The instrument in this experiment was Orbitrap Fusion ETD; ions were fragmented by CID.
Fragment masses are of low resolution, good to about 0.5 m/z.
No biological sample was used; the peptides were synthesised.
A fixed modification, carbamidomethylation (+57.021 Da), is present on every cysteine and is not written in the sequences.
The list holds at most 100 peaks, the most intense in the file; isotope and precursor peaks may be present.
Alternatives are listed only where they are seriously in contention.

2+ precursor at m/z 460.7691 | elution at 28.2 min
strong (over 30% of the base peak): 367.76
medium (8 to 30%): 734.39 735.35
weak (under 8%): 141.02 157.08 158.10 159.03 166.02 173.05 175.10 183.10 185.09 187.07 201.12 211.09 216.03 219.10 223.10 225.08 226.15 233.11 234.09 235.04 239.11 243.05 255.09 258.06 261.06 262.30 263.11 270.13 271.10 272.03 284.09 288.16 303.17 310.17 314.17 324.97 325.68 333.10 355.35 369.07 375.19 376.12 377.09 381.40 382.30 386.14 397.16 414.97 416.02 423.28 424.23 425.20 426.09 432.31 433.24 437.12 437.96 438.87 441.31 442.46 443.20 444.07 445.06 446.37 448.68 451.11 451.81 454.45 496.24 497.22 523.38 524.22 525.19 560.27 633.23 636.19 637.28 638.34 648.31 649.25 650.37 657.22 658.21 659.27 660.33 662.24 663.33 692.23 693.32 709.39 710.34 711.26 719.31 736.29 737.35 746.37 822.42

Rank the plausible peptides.
GEPLVHIR
Estimated confidence: very high
Next best: none found

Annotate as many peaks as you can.
| m/z | ion |
|---|---|
| 425.20 | y3+ |
| 524.22 | y4+ |
| 637.28 | y5+ |
| 734.39 | y6+ |
| 367.76 | y6++ |
| 187.07 | b2+ |
| 496.24 | b5+ |
| 451.81 | precursor-H2O++ |
| 426.09 | y3+ isotope |
| 497.22 | b5+ isotope |
| 525.19 | y4+ isotope |
| 638.34 | y5+ isotope |

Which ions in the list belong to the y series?
y3, y4, y5 and y6.